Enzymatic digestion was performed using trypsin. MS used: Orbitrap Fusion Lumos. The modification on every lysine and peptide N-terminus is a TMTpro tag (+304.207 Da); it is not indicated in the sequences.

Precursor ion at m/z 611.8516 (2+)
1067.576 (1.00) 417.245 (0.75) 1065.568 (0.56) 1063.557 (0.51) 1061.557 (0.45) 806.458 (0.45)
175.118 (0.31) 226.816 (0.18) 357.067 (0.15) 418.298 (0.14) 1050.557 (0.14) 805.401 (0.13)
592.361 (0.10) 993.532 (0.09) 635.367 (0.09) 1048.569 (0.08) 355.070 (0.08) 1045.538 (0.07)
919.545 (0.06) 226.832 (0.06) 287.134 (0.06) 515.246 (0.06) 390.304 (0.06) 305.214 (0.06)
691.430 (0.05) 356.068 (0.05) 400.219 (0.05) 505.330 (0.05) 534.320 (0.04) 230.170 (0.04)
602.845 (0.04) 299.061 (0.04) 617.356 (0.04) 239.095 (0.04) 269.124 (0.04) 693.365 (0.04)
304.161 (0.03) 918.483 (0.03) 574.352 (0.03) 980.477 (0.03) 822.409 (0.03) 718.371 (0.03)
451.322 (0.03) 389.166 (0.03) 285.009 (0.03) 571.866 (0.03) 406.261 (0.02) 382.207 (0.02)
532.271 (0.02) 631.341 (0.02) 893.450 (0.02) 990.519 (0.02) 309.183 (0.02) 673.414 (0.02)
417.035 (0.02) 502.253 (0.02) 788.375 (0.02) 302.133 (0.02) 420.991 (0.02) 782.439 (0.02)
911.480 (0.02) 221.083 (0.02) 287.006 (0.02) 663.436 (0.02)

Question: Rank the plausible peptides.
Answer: LSSVDLER
Assignment confidence: confident
Close rivals: none in contention

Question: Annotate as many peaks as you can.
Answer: [(175.118, "y1"), (287.134, "y2-NH3"), (302.133, "int. SVD"), (304.161, "y2"), (305.214, "tag ion"), (389.166, "int. SSVD"), (390.304, "a1"), (400.219, "y3-NH3"), (417.245, "y3"), (418.298, "b1"), (505.330, "b2"), (515.246, "y4-NH3"), (532.271, "y4"), (574.352, "b3-H2O"), (592.361, "b3"), (602.845, "parent-H2O^2+"), (631.341, "y5"), (663.436, "a4"), (673.414, "b4-H2O"), (691.430, "b4"), (718.371, "y6"), (788.375, "y7-NH3"), (805.401, "y7"), (806.458, "b5"), (919.545, "b6")]
Likely interfering peptide: TQTFASAEANAVYR, 3+, precursor 611.65. Ions: b2 534.320, b3 635.367, y6 693.365, b4 782.439, y7 822.409, y8 893.450, y9 980.477